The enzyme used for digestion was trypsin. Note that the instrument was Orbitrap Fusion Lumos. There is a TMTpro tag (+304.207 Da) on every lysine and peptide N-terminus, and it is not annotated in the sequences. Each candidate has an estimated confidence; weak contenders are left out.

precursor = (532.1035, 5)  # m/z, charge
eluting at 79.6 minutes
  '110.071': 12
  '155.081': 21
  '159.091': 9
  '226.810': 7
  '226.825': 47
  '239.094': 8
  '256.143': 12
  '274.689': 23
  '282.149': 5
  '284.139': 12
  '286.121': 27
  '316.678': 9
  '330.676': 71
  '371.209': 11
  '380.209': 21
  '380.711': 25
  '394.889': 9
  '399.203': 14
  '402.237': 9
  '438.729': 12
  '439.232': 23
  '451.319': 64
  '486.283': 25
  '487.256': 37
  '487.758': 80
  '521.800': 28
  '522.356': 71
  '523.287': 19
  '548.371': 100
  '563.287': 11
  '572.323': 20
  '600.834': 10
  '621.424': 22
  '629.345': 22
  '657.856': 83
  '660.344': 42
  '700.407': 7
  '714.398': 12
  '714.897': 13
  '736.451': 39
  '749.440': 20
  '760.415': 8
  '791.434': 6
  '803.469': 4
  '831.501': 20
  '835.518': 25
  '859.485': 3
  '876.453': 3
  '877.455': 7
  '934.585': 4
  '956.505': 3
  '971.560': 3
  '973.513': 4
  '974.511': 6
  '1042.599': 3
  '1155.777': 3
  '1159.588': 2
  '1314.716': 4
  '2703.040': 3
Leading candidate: RAEAAPAATGGGIPGMLPWPK
Confidence in the match: 99%
Modified residues: only the fixed ones
Calculated monoisotopic mass: 2655.4816 Da
Intensity explained: 41%
Bonds covered: 12 of 20
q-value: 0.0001
Stretches of unproven order: R1-A5, P6-A7, P14-G15, M16-L17, P18-W19
Peak identities: 159.091 immonium W | 274.689 y(2)++ | 286.121 int PGM | 399.203 int IPGM | 402.237 b(5)++ | 451.319 y(1) | 486.283 b(7)++ | 521.800 b(8)++ | 548.371 y(2) | 572.323 b(9)++ | 600.834 b(10)++ | 629.345 b(11)++ | 657.856 b(12)++ | 700.407 y(10)++ | 714.398 b(13)++ | 714.897 b(13)++ 13C | 791.434 b(15)++ | 803.469 b(5) | 831.501 y(4) | 971.560 b(7) | 1042.599 b(8) | 1314.716 b(12)